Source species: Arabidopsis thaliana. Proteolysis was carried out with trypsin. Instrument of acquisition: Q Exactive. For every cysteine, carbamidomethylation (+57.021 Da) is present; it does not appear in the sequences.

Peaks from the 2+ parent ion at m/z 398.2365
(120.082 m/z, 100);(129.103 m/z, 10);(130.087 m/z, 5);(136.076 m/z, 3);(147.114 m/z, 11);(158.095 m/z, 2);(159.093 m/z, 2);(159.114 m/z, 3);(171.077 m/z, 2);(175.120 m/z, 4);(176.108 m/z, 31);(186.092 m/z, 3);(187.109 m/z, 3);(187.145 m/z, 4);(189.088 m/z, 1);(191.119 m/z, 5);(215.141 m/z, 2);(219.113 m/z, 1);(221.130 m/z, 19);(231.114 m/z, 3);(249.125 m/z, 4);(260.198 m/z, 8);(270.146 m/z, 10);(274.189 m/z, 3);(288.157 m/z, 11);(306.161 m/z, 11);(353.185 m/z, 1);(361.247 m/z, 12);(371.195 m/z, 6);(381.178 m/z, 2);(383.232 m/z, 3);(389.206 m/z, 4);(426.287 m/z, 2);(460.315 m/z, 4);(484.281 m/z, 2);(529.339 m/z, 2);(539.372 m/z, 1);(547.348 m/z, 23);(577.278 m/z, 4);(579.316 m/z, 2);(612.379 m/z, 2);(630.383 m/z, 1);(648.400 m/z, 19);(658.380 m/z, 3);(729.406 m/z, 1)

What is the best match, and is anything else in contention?
FTSVTIK
Posterior probability: 99%
Next best: none

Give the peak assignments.
147.114 y1 | 260.198 y2 | 361.247 y3 | 460.315 y4 | 547.348 y5 | 648.400 y6 | 249.125 b2 | 129.103 y1-H2O | 130.087 y1-NH3 | 529.339 y5-H2O | 630.383 y6-H2O | 231.114 b2-H2O | 221.130 a2 | 159.114 int. SV-CO | 171.077 int. TS-H2O | 187.109 int. SV | 187.145 int. TI-CO | 189.088 int. TS | 215.141 int. TI | 270.146 int. TSV-H2O | 288.157 int. TSV | 389.206 int. TSVT | 120.082 imm(F)

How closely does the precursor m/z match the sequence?
From the calculated m/z, 398.2342, an error of +5.8 ppm follows.

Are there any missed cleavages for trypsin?
No missed sites.

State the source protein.
Probable phosphoribosylformylglycinamidine synthase, chloroplastic/mitochondrial (At1g74260, Q9M8D3), residues 1275 to 1281; it is shared, with other genes numbering 4.

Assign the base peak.
You are looking at imm(F) at m/z 120.082, which corresponds to the immonium ion of phenylalanine.